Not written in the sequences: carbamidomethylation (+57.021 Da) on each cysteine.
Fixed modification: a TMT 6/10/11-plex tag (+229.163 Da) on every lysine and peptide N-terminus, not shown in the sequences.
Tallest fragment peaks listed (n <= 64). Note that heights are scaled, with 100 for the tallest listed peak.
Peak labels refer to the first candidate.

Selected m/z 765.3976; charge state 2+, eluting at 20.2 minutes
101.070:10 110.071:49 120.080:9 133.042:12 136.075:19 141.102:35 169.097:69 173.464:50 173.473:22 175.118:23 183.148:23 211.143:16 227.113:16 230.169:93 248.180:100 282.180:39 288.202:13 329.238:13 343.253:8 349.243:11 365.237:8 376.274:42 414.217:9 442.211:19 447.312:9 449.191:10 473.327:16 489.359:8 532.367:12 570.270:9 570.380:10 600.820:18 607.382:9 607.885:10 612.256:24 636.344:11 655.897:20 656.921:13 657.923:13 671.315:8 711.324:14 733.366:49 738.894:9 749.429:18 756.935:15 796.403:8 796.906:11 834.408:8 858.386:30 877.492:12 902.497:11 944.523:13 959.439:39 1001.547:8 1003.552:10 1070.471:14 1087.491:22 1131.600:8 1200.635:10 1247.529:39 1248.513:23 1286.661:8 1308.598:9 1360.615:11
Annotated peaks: 227.113 (y2 +HA), 570.380 (b3 +NLL), 902.497 (b6 +TCA), 1003.552 (b7 +T), 1131.600 (b8 +Q), 1286.661 (b10-NH3), 101.070 (imm Q), 110.071 (imm H), 133.042 (imm C(cam)), 230.169 (intact tag)
Proposed peptides:
* NLLTCATQTAHA (prob. 0.45)

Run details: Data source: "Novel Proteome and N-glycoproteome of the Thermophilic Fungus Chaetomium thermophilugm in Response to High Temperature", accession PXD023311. The analysed material came from Thermochaetoides thermophila. Sample details: strain: CGMCC 3.17990; material: mycelium; medium: CCM medium; time: 3 days growth; temperature: 30, 50 and 55 °C mixed in one TMT set; fraction: 14. Digestion of the proteins employed trypsin. Precursors were fragmented using HCD; instrument: Q Exactive Plus.